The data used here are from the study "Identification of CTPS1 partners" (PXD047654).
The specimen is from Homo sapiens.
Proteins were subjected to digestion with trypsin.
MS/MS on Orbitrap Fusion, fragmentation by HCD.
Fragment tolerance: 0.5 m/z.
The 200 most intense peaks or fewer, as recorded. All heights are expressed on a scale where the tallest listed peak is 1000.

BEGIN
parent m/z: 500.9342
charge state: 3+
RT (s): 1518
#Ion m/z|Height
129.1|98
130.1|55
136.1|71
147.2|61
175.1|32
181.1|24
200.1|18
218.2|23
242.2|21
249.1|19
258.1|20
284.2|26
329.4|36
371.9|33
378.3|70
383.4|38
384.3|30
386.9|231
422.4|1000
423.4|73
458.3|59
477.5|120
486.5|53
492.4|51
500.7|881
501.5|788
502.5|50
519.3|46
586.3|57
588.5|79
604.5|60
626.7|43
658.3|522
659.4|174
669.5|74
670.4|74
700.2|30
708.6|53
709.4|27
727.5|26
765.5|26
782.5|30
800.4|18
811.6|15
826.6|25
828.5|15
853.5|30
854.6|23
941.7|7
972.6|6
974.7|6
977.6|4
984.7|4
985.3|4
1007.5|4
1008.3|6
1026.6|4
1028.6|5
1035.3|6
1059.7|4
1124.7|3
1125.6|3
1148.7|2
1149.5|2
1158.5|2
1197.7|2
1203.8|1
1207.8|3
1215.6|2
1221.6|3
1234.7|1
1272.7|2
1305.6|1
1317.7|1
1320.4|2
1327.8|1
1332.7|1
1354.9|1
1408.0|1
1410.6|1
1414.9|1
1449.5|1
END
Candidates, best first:
- WALM[+15.9949]IDPQAQALK - 50%
Observed mass: 1499.781 Da
Annotated peaks: 147.2 y1, 378.3 y7 2+, 492.4 y9 2+, 258.1 b2, 422.4 b7 2+, 486.5 b8 2+, 129.1 y1-H2O, 242.2 y2-H2O, 853.5 y8-NH3, 477.5 b8-H2O 2+, 658.3 y6 or y12 2+